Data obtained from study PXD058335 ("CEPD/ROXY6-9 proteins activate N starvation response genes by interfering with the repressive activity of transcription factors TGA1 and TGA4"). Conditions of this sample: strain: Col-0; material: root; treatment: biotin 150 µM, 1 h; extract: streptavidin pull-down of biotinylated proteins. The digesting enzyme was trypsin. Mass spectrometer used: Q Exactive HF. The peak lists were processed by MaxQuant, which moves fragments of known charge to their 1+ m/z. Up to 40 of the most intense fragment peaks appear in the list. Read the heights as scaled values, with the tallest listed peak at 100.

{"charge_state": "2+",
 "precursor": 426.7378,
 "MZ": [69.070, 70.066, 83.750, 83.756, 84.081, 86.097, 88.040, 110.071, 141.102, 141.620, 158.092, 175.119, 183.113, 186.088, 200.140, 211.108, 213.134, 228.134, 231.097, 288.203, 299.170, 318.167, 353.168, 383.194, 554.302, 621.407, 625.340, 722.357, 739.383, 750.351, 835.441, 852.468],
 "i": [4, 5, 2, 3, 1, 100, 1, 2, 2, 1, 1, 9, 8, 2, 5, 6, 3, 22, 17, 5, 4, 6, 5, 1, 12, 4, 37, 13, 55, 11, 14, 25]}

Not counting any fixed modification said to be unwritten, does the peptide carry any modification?
The answer is no.

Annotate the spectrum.
imm(L/I) = 86.097, imm(H) = 110.071, y1-NH3 = 158.092, y1 = 175.119, internal NA = 186.088, a2 = 200.140, b2-NH3 = 211.108, b2 = 228.134, y2 = 288.203, b3 = 299.170, y4 = 554.302, y5 = 625.340, y6-NH3 = 722.357, y6 = 739.383, prec = 852.468

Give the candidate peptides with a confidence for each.
INAEHIR (99%)

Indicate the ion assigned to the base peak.
The signal at m/z 86.097 is annotated imm(L/I): the immonium ion of leucine or isoleucine.

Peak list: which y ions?
y1, y2, y4, y5 and y6.